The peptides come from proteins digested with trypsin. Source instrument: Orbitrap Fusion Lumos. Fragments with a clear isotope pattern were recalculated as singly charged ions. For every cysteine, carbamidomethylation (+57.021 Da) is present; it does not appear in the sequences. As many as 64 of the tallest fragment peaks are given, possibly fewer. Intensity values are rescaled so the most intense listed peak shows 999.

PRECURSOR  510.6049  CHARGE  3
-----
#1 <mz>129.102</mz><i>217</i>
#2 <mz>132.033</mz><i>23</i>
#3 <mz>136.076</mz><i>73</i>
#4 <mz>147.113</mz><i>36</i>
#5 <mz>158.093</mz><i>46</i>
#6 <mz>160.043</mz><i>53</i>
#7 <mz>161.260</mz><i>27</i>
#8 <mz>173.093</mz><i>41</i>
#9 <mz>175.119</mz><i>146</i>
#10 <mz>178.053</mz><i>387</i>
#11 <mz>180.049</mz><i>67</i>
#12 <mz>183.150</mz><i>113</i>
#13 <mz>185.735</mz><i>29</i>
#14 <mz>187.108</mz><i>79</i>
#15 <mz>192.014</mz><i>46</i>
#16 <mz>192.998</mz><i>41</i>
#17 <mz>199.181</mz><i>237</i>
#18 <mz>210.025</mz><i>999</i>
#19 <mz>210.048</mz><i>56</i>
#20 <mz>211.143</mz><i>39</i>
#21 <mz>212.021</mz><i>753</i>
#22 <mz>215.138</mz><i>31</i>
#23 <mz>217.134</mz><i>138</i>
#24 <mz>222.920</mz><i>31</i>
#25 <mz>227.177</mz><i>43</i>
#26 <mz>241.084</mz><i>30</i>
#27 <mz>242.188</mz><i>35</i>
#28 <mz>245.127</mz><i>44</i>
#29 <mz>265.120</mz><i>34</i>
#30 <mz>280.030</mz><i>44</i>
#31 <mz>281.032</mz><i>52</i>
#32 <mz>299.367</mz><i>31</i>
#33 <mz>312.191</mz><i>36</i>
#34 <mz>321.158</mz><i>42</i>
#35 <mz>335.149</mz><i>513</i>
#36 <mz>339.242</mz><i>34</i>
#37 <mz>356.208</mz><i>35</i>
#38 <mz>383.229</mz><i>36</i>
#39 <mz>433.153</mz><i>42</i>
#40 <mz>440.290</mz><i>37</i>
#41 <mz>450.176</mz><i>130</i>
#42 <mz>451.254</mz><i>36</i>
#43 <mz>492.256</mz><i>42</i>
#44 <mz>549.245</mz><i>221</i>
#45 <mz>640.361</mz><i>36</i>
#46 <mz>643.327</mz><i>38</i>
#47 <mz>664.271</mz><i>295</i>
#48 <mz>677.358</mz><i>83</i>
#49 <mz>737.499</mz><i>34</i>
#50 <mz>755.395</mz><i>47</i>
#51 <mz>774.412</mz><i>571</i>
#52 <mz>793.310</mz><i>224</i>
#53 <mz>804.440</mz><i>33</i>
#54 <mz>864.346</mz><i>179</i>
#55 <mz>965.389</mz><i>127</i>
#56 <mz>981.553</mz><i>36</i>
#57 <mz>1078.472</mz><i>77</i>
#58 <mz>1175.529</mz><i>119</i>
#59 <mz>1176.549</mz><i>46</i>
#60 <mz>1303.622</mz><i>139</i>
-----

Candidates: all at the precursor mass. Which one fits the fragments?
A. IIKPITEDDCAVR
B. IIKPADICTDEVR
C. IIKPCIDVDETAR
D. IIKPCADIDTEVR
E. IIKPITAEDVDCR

Answer: E, IIKPITAEDVDCR.

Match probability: 0.99
Fragment ions: 335.149 [y(2)], 664.271 [y(5)], 199.181 [a(2)], 793.310 [y(6)], 549.245 [y(4)], 864.346 [y(7)], 175.119 [y(1)], 1303.622 [y(11)], 450.176 [y(3)], 965.389 [y(8)], 1175.529 [y(10)], 1078.472 [y(9)], 158.093 [y(1)-NH3], 227.177 [b(2)], 433.153 [y(3)-NH3], 981.553 [b(9)], 383.229 [PITA internal], 312.191 [PIT internal], 737.499 [b(7)]